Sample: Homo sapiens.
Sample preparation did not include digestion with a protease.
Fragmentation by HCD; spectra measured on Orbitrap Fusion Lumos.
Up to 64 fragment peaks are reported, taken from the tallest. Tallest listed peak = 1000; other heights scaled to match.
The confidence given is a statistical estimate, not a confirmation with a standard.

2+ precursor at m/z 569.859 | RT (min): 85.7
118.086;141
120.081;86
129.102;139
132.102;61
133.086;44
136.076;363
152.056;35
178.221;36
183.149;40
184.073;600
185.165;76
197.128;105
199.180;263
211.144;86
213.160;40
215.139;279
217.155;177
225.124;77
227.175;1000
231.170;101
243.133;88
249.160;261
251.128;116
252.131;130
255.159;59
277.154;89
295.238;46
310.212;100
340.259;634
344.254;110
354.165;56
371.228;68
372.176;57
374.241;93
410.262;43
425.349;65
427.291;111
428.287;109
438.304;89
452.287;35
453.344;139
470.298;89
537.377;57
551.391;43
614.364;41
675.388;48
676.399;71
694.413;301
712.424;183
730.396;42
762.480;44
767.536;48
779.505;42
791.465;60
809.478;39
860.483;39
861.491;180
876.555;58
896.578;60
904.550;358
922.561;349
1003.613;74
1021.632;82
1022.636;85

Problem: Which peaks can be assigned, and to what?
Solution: {"y1": 118.086, "y2": 217.155, "y4": 427.291, "y7": 767.536, "y8": 896.578, "b2": 243.133, "b3": 372.176, "b6": 712.424, "b7": 809.478, "b8": 922.561, "b9": 1021.632, "b2-H2O": 225.124, "b3-H2O": 354.165, "b6-H2O": 694.413, "b7-H2O": 791.465, "b8-H2O": 904.550, "b9-H2O": 1003.613, "a2": 215.139, "int. VPL": 310.212, "int. ELK": 371.228, "int. LKVP": 438.304, "int. ELKV": 470.298, "b9 iso1": 1022.636}

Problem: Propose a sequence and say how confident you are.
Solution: ELELKVPLVV (prob. 99%)

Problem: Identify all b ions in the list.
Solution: b2, b3, b6, b7, b8 and b9.

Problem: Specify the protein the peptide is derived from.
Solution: Succinate--CoA ligase [GDP-forming] subunit beta, mitochondrial (SUCLG2, Q96I99), residues 382 to 391.

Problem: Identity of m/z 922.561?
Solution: The ion b8 accounts for m/z 922.561: the first 8 residues (ELELKVPL), charge 1+.

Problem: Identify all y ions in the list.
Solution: y1, y2, y4, y7 and y8.